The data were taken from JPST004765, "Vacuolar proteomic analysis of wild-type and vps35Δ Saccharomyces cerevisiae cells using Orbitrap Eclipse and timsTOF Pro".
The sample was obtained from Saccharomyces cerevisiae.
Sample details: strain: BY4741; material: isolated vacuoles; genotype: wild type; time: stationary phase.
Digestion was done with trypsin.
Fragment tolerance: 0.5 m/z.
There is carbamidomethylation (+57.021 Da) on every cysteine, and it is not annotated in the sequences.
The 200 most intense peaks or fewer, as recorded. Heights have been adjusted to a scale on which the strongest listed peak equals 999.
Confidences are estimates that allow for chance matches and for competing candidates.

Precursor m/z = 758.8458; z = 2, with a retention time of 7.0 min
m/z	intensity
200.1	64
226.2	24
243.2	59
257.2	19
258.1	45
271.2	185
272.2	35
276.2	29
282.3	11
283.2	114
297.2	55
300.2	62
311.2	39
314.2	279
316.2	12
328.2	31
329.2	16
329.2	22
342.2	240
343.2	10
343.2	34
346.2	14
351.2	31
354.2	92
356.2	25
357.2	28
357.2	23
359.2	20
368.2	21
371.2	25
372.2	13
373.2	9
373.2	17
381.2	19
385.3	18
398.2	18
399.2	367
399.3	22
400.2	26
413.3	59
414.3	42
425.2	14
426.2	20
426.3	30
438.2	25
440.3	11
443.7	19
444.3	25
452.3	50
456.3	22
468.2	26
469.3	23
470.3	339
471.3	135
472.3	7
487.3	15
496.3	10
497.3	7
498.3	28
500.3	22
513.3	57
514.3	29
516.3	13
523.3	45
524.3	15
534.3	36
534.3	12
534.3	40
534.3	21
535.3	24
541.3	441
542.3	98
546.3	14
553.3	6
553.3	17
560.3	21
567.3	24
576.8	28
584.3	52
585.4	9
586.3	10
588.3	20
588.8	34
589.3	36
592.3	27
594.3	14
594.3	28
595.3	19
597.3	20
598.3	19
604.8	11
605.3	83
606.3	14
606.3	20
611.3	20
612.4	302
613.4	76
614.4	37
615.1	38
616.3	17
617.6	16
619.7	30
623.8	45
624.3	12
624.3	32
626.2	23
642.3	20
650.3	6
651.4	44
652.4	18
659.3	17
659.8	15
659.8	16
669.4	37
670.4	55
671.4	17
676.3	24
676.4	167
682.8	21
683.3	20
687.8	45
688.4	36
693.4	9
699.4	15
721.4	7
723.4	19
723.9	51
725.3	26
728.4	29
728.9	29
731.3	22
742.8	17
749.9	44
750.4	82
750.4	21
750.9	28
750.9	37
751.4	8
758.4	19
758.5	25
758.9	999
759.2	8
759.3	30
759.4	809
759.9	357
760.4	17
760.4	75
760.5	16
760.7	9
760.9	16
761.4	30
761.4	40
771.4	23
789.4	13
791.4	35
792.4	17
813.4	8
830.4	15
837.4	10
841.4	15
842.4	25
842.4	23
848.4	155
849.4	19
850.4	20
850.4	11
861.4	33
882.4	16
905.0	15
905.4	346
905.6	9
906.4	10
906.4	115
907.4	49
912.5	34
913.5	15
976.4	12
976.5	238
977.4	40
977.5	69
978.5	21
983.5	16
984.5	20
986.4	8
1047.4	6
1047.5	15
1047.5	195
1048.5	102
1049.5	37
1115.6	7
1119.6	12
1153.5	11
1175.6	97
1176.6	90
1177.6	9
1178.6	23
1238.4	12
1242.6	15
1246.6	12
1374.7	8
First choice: AAGAAGAAAGGDAAEEEK
Match confidence: almost certain
Modifications: none
Chemical formula: C60H97N19O27
Precursor mass error: -2.0 ppm
Explained intensity: 46%
Cleavages seen: 14 of 17
Organism: Saccharomyces cerevisiae
Measured neutral mass: 1515.677 Da
Cleavage: one end was not made by the enzyme
Order not fixed by the main ion series: E17-K18
Matched peaks: y2 at 276.2 | y4 at 534.3 | y5 at 605.3 | y6 at 676.4 | y7 at 791.4 | y8 at 848.4 | y9 at 905.4 | y10 at 976.5 | y11 at 1047.5 | y13 at 1175.6 | y14 at 1246.6 | y14^2+ at 623.8 | y16^2+ at 687.8 | b3 at 200.1 | b4 at 271.2 | b5 at 342.2 | b6 at 399.2 | b7 at 470.3 | b8 at 541.3 | b9 at 612.4 | b10 at 669.4 | b12 at 841.4 | b13 at 912.5 | b14 at 983.5 | y2-18 at 258.1 | y4-18 at 516.3 | y8-18 at 830.4 | b6-18 at 381.2 | b7-18 at 452.3 | b8-18 at 523.3 | b9-18 at 594.3 | b10-18 at 651.4 | a4 at 243.2 | a5 at 314.2 | a6 at 371.2 | a8 at 513.3 | a9 at 584.3 | precursor-18^2+ at 749.9 | b7 isotope at 471.3 | b8-18 isotope at 524.3 | b8 isotope at 542.3 | y5 isotope at 606.3 | b9 isotope at 613.4 | b10-18 isotope at 652.4 | y7 isotope at 792.4 | y8 isotope at 849.4 | b13 isotope at 913.5 | y10 isotope at 977.4 | y11 isotope at 1048.5 | y13 isotope at 1176.6